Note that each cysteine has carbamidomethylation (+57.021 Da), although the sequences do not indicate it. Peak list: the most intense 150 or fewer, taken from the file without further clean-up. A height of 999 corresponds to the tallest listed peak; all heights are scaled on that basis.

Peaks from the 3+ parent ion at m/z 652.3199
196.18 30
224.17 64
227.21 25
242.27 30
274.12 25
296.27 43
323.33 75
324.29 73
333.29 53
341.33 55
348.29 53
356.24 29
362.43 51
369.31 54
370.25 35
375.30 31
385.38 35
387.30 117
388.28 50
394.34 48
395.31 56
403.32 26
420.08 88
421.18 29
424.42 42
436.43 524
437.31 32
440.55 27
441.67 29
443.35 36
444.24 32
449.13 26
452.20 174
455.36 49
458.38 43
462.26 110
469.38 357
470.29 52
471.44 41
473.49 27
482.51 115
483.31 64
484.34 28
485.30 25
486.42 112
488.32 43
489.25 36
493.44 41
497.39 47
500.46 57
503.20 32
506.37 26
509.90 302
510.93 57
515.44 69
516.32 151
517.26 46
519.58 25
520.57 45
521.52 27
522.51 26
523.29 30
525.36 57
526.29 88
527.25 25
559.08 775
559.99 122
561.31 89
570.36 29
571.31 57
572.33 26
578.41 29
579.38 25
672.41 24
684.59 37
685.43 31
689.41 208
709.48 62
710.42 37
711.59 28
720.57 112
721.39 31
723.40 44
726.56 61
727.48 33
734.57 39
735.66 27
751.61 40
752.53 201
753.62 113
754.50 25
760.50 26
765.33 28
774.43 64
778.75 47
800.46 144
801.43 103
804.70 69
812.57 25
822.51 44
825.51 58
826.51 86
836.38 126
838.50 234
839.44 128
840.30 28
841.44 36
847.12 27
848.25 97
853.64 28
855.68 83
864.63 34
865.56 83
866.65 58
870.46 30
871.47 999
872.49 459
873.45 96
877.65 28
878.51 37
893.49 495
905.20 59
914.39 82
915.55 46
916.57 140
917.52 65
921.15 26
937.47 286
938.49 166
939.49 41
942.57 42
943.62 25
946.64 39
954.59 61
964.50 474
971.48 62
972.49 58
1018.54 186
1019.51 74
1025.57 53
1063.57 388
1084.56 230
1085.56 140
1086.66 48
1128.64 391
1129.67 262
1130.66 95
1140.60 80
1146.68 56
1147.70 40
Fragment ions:
y3 +SNK	348.29
y5 +PA	516.32
y7 +EE	774.43
y8 +P	871.47
y8++	436.43
y9 +F	1018.54
y9++	509.90
y10++ +V	559.08
b7	723.40
b8 +D	838.50
b8++	420.08
b9 +V	937.47
b9++	469.38
b10 +F	1084.56
b13++ +PEE	720.57
b16++ +PAS	848.25
y5 isotope	517.26
b8 isotope	839.44
y8 isotope	872.49
b9 isotope	938.49
y9 isotope	1019.51
b10 isotope	1085.56
Best match: HLAGCAIDVFPEEPASNK
Certainty: 80%
Next best: HIAGCAIDVFPEEPASNK (10%)
Leucine and isoleucine cannot be told apart here.
Neutral mass: 1953.938 Da

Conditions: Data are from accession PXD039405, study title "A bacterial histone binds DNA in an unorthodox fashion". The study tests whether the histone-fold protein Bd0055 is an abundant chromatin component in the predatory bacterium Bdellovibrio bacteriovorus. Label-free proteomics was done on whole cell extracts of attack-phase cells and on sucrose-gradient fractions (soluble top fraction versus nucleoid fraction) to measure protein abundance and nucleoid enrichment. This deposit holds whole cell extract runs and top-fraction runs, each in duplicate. Recorded for this sample: organism: Bdellovibrio bacteriovorus; material: cells; extract: sucrose gradient top fraction (soluble cytosolic proteins); method: LTQ Orbitrap Velos, CID, 120 min stepped gradient. The proteins were cleaved with trypsin. The spectra were recorded with CID fragmentation. Fragments were measured at unit resolution, so match them within 0.5 m/z.